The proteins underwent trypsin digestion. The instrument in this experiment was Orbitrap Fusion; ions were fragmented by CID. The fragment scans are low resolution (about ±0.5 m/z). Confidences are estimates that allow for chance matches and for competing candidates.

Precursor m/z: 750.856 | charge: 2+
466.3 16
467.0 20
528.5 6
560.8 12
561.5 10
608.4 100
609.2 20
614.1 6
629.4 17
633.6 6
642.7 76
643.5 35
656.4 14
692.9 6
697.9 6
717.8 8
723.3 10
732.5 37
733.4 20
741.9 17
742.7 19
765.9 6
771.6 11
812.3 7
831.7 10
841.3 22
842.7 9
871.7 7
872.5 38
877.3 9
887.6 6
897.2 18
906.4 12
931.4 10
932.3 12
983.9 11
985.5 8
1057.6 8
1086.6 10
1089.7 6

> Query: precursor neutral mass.
In daltons, 1499.697, from (m/z − 1.00728) × 2.

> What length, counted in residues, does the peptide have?
Peptide length = 13 residues.

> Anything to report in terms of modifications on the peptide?
Yes. The peptide carries the following: a heavy SILAC label on R13.

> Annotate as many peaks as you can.
656.4 [y(5)]; 771.6 [y(6) +D]; 872.5 [y(7) +T]; 985.5 [y(8) +L]; 1086.6 [y(9) +T]; 642.7 [y(11)^2 +PT]; 629.4 [b(6)]; 1089.7 [b(10)]; 741.9 [p-18^2]

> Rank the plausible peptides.
- TDPTTLTDDEINR(+10), probability 99%

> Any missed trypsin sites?
Zero.

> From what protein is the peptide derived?
C-1-tetrahydrofolate synthase, cytoplasmic (Mthfd1, Q922D8), residues 505 to 517.

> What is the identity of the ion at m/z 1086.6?
Peak m/z 1086.6 -> y(9): the last 9 residues (TLTDDEINR), charge 1+.